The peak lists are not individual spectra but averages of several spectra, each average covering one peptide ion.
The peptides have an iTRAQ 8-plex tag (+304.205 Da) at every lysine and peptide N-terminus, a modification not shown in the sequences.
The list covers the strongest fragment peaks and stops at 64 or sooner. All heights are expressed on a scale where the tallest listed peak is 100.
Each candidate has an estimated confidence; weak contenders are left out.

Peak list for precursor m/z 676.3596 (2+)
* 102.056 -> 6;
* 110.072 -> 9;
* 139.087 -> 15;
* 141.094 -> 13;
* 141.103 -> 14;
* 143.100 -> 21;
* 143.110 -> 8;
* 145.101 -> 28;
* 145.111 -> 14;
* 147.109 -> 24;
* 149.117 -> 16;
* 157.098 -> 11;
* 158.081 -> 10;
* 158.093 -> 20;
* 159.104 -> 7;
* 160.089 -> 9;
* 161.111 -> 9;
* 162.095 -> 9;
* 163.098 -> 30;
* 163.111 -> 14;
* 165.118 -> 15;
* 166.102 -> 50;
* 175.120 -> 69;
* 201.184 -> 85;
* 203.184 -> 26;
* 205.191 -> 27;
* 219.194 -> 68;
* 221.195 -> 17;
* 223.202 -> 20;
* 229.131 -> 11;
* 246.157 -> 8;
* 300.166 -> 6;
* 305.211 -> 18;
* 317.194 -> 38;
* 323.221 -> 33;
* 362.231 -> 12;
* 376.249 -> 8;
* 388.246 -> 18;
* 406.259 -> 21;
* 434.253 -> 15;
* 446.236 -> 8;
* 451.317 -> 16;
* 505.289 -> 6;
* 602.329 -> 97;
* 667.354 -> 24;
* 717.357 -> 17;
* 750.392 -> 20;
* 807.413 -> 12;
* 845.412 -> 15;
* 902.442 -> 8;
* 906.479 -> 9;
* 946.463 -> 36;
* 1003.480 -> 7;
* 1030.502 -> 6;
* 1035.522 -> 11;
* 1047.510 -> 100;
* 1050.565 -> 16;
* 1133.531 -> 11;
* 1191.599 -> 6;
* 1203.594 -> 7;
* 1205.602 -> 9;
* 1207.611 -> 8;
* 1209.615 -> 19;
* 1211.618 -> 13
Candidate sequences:
1. TTQDGVEAAR, 0.99
Modifications: only the fixed ones
Explained intensity: 34%
Species: Escherichia coli
Stretches of unproven order: none
Ion assignments:
| m/z | ion |
|---|---|
| 102.06 | immonium E |
| 158.09 | y1-NH3 |
| 175.12 | y1 |
| 229.13 | y2-NH3 |
| 246.16 | y2 |
| 300.17 | y3-NH3 |
| 305.21 | cleaved tag |
| 317.19 | y3 |
| 406.26 | b1 |
| 446.24 | y4 |
| 602.33 | y6 |
| 667.35 | p-H2O++ |
| 717.36 | y7 |
| 750.39 | b4 |
| 807.41 | b5 |
| 845.41 | y8 |
| 906.48 | b6 |
| 946.46 | y9 |
| 1035.52 | b7 |

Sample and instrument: The biological source of the sample is Escherichia coli. Peptides were fragmented with HCD.